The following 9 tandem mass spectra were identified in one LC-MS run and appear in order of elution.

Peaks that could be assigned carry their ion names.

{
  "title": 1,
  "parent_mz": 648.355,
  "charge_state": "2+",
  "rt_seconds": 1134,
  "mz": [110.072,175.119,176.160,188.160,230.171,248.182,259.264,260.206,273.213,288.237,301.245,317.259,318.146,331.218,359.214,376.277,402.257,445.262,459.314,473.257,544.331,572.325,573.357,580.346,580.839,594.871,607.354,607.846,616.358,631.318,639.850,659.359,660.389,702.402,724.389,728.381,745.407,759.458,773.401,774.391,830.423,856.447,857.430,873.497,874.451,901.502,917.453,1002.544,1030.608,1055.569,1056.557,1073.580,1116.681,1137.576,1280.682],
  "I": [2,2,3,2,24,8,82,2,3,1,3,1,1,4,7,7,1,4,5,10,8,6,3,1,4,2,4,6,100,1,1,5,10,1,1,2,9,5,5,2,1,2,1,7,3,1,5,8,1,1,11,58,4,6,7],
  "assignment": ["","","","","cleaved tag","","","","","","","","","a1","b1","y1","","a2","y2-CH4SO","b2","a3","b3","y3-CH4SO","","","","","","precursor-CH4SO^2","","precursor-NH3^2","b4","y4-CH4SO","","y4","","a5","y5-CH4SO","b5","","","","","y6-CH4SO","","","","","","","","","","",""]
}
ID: [TMT6plex]-ENVSNM[Oxidation]K[TMT6plex] - fairly high
Formula: C48[13C]8H96N12[15N]2O18S
Intensity explained: 47%
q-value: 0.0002
Taxon: Bacillus subtilis

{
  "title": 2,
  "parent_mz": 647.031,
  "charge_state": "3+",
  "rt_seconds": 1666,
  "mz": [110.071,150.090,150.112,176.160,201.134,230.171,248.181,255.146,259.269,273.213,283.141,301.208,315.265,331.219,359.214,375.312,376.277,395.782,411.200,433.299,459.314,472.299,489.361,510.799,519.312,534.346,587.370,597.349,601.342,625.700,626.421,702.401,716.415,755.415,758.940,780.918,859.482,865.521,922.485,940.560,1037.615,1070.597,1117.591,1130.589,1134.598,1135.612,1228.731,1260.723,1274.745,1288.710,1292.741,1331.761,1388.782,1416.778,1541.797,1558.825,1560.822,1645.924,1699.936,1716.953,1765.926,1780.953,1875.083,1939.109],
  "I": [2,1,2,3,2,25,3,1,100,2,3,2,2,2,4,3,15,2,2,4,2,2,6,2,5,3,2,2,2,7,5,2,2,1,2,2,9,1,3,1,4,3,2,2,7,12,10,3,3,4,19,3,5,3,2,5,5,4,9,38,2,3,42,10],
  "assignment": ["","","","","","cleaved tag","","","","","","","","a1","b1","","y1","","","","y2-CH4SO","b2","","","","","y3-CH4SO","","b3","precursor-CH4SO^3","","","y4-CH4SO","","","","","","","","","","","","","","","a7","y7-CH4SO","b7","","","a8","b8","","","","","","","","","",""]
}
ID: [TMT6plex]-ELENSK[TMT6plex]EQM[Oxidation]K[TMT6plex] - fairly high
Formula: C74[13C]12H146N17[15N]3O27S
Intensity explained: 18%
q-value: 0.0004
Taxon: Bacillus subtilis

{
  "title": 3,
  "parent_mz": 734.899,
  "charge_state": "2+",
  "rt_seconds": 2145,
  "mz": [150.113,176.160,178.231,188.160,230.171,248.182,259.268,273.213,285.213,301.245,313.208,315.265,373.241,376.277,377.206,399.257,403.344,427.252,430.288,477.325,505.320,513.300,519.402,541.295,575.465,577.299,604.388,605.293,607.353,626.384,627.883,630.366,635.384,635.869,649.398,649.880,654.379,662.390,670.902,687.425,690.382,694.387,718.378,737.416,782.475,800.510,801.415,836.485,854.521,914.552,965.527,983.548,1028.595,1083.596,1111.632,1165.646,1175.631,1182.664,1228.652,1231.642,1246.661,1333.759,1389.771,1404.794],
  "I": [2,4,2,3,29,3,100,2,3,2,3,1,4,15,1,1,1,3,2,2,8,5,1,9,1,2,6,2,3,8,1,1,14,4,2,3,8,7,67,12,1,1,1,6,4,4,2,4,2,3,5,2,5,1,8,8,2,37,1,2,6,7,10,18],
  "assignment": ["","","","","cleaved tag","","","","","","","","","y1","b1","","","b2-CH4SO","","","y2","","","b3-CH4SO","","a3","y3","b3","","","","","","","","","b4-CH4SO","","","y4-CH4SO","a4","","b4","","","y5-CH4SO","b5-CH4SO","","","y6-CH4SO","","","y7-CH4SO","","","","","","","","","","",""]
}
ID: [TMT6plex]-M[Oxidation]NNLM[Oxidation]VEK[TMT6plex] - fairly high
Formula: C56[13C]8H111N13[15N]2O19S2
Intensity explained: 23%
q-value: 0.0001
Taxon: Bacillus subtilis

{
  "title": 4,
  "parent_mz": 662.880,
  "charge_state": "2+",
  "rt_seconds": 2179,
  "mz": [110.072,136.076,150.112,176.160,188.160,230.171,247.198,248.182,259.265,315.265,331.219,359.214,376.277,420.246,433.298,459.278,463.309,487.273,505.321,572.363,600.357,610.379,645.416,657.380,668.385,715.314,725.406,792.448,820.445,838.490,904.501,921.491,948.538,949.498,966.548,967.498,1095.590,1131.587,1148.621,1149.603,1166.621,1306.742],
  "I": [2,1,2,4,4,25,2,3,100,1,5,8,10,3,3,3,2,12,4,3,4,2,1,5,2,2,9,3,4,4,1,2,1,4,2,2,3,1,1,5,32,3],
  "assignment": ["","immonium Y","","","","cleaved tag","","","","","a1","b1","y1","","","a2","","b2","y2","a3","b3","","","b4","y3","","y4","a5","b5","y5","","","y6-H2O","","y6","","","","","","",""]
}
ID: [TMT6plex]-EQLGYEK[TMT6plex] - high
Formula: C54[13C]8H99N11[15N]2O18
Intensity explained: 36%
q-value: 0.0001
Taxon: Bacillus subtilis

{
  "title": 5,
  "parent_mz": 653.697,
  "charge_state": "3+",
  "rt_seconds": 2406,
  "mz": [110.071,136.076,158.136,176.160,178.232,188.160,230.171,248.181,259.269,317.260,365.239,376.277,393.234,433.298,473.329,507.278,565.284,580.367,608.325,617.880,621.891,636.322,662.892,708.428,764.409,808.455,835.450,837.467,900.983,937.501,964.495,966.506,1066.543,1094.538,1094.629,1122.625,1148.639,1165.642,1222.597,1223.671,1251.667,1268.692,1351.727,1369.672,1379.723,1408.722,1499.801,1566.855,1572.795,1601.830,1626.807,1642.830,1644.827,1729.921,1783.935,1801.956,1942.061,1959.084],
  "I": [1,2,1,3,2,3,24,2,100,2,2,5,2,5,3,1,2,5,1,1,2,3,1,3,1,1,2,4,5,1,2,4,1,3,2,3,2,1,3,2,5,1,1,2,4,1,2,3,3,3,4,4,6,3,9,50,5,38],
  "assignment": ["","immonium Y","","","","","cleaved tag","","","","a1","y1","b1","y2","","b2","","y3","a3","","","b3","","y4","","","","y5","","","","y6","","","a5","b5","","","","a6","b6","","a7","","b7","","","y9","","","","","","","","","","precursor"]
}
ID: [TMT6plex]-YNEK[TMT6plex]EEQFGK[TMT6plex] - fairly high
Formula: C80[13C]12H142N17[15N]3O26
Intensity explained: 33%
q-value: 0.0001
Taxon: Bacillus subtilis

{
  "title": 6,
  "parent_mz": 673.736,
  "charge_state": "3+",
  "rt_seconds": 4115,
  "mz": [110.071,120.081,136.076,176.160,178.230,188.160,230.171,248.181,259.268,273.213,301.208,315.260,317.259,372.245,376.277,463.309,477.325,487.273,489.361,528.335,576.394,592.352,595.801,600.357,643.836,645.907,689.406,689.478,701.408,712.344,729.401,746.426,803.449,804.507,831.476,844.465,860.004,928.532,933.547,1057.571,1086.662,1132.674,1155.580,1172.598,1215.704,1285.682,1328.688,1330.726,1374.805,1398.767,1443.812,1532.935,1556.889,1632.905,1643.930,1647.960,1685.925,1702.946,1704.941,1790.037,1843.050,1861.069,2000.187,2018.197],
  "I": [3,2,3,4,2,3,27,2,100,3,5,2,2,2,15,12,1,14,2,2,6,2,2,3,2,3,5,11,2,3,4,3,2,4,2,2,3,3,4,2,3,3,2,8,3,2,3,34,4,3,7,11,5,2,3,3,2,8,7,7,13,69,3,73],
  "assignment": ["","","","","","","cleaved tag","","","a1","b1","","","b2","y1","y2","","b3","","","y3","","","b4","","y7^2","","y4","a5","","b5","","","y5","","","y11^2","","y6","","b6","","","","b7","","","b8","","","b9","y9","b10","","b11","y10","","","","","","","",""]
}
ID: [TMT6plex]-AADLEK[TMT6plex]EDLLSK[TMT6plex] - high
Formula: C81[13C]12H158N17[15N]3O28
Intensity explained: 34%
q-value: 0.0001
Taxon: Bacillus subtilis

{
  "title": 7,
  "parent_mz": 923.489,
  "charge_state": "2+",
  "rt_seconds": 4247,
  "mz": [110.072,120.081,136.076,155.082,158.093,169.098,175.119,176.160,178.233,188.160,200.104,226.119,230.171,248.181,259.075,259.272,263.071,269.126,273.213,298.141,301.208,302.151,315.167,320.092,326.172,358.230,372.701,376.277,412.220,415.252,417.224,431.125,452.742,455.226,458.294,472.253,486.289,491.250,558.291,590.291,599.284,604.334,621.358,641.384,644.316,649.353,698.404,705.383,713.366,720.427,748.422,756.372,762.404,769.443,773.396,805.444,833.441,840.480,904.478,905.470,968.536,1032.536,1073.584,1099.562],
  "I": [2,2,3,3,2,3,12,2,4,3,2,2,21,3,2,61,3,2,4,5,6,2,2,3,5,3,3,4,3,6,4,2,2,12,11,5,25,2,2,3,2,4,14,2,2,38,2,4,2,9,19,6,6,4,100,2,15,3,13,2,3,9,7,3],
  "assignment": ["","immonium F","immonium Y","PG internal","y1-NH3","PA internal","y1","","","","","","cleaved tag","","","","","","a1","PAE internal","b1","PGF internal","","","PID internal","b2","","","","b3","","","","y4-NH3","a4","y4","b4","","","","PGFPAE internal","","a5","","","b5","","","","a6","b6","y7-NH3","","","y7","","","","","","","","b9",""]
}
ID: [TMT6plex]-AGGAYVPIDPGFPAER - high
Formula: C82[13C]4H129N20[15N]O24
Intensity explained: 63%
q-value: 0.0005
Taxon: Bacillus subtilis

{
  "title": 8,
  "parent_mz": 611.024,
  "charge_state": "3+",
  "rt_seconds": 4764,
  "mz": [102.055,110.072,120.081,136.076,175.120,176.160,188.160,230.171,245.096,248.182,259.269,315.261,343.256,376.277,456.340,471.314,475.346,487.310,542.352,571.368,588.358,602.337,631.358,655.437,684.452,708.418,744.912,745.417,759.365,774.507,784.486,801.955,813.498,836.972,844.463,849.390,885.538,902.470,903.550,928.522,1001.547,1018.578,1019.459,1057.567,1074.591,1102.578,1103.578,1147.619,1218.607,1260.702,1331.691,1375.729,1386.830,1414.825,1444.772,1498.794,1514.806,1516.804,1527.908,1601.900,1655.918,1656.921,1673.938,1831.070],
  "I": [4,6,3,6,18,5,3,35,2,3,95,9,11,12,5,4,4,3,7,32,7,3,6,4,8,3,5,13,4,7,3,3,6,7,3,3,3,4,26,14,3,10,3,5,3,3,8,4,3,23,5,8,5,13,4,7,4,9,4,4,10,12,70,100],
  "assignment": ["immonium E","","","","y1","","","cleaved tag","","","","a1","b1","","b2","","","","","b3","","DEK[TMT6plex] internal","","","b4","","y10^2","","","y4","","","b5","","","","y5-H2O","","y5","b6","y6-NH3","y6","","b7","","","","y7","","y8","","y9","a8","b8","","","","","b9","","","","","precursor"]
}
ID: [TMT6plex]-LLDLEDEK[TMT6plex]IER - high
Formula: C75[13C]8H141N17[15N]2O26
Intensity explained: 50%
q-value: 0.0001
Taxon: Bacillus subtilis

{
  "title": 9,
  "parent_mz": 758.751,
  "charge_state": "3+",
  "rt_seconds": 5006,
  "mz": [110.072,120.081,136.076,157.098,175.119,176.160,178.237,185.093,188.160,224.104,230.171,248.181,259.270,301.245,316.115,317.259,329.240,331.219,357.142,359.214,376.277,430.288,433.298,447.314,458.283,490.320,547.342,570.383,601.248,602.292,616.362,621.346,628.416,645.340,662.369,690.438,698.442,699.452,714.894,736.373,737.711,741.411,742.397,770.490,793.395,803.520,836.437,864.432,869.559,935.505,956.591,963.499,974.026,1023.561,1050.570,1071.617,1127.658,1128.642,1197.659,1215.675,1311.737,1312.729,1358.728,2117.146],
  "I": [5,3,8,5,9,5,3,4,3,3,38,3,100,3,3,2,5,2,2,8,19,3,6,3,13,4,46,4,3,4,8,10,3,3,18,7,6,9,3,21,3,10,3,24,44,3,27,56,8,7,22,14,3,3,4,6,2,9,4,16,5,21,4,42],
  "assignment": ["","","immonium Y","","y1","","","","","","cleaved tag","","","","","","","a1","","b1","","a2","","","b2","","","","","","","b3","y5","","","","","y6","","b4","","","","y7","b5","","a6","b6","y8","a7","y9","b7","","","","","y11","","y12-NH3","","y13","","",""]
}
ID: [TMT6plex]-EVYDGAVPSGNSVAAVQLLR - high
Formula: C97[13C]4H165N26[15N]O32
Intensity explained: 45%
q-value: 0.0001
Taxon: Bacillus subtilis

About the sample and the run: The origin of the sample is Bacillus subtilis PY79. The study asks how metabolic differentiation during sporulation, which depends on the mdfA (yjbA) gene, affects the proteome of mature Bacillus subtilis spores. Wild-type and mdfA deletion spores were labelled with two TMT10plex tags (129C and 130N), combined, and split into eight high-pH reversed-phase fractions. Sample details: strain: PY79; material: mature spores; extract: high pH reversed-phase peptide fraction; fraction: 3. Digestion enzyme: trypsin. Mass spectrometer used: Orbitrap Fusion.